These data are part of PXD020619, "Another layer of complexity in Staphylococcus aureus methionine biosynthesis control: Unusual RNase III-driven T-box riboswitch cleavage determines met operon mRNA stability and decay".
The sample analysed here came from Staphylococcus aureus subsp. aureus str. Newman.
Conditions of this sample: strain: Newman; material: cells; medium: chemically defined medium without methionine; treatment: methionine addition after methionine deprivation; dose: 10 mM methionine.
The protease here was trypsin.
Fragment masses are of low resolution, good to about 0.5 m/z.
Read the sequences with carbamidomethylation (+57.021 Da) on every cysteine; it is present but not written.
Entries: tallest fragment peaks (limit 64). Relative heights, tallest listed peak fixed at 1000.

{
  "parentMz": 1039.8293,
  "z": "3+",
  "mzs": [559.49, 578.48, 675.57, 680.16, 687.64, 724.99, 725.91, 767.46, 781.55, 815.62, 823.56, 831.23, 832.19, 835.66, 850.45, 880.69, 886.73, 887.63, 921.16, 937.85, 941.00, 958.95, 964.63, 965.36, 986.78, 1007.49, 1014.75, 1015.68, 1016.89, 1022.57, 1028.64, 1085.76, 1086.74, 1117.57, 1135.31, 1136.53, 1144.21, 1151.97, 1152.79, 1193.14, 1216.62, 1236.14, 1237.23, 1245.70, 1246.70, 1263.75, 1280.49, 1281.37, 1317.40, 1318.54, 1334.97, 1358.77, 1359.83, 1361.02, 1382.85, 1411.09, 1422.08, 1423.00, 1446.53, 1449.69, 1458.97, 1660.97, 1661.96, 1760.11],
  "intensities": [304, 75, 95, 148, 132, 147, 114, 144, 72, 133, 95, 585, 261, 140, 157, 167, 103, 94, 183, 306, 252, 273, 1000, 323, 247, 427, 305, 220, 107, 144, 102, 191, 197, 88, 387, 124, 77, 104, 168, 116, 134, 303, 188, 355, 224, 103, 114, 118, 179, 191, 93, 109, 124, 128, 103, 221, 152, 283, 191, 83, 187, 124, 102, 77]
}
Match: VKAGEYSDCHDADLVVICAGAAQKPGETR
Confidence in the match: 99%
Modified residues: only the fixed ones
Chemical formula: C130H209N39O46S2
Calculated monoisotopic mass: 3116.4655 Da
Intensity explained: 35%
Bonds covered: 14 of 28
Organism: Staphylococcus aureus
Neutral mass: 3116.466 Da
Residues whose order the peaks leave open: V1-E5, Y6-D8, C9-D13, G20-A21, P25-E27, T28-R29
Matched peaks:
ion	m/z
y5+	559.49
y6+	687.64
y7+	815.62
y8+	886.73
y10+	1014.75
y11+	1085.76
y12+	1245.70
y13+	1358.77
y13++	680.16
y16++	835.66
y24++	1317.40
b8+	850.45
b13++	724.99
b14++	781.55
b15+	1660.97
b15++	831.23
b16+	1760.11
b16++	880.69
b24++	1280.49
b27++	1422.08
y10+ isotope	1015.68
y12+ isotope	1246.70
b15+ isotope	1661.96